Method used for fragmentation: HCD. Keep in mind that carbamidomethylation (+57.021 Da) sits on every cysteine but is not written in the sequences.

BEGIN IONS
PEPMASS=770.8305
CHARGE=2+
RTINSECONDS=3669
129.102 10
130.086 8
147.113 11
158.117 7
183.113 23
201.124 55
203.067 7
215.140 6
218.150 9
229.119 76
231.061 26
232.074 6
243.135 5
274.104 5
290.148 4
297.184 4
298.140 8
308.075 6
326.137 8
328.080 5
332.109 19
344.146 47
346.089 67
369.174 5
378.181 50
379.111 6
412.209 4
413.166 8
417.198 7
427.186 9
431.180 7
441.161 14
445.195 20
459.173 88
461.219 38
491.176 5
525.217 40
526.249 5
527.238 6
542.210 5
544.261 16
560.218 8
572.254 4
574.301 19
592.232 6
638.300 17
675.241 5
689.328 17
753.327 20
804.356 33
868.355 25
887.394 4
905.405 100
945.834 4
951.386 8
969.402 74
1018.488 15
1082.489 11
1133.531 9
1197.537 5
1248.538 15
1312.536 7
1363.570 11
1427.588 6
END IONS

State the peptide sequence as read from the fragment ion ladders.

The neutral mass of the precursor (m/z 770.8305, 2+) is 1539.646 Da.

Stepping through the y ions from the C-terminus, beginning from water plus a proton (19.018):
y1 147.113: +128.095 = K
y2 218.150: +71.037 = A
y3 378.181: +160.031 = C(+57.02)
y4 525.217: +147.036 = M(+15.99)
y5 638.300: +113.083 = L/I
y6 753.327: +115.027 = D
y7 868.355: +115.028 = D
y8 969.402: +101.047 = T
y9 1082.489: +113.087 = L/I
y11 1312.536: +230.047 = possibly D + D
MH+ exceeds the last y ion by 228.12, corresponding to possibly D + L/I, or E + V

b-ion series, N-terminus onward, starting at 1.007 (a proton):
b2 229.119: +228.112 = possibly D + L/I, or E + V, or M + P
b3 344.146: +115.027 = D
b4 459.173: +115.027 = D
b5 572.254: +113.081 = L/I

These steps get as far as [gap 228.112]DDLTDDLM(ox)CAK, leaving the gaps open. Mass does not tell L from I, so L stands for either.

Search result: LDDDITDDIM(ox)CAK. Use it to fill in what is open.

Gap 228.112 -> LD (228.111)
The peptide's calculated mass is 1539.643 Da.

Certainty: 99%
Fragment matches: y1-18 at 129.102 | y1-17 at 130.086 | y1 at 147.113 | a2 at 201.124 | internal DD-28 at 203.067 | internal IT at 215.140 | y2 at 218.150 | b2 at 229.119 | internal DD at 231.061 | internal CA at 232.074 | internal M(ox)C at 308.075 | b3-18 at 326.137 | internal TDD at 332.109 | b3 at 344.146 | internal DDD at 346.089 | y3 at 378.181 | internal M(ox)CA at 379.111 | a4 at 431.180 | b4-18 at 441.161 | internal DDIT at 445.195 | b4 at 459.173 | y4-64 at 461.219 | y4 at 525.217 | a5 at 544.261 | b5 at 572.254 | y5-64 at 574.301 | y5 at 638.300 | y6-64 at 689.328 | y6 at 753.327 | y7-64 at 804.356 | y7 at 868.355 | y8-64 at 905.405 | y8-18 at 951.386 | y8 at 969.402 | y9-64 at 1018.488 | y9 at 1082.489 | y11-64 at 1248.538 | y11 at 1312.536 | y12-64 at 1363.570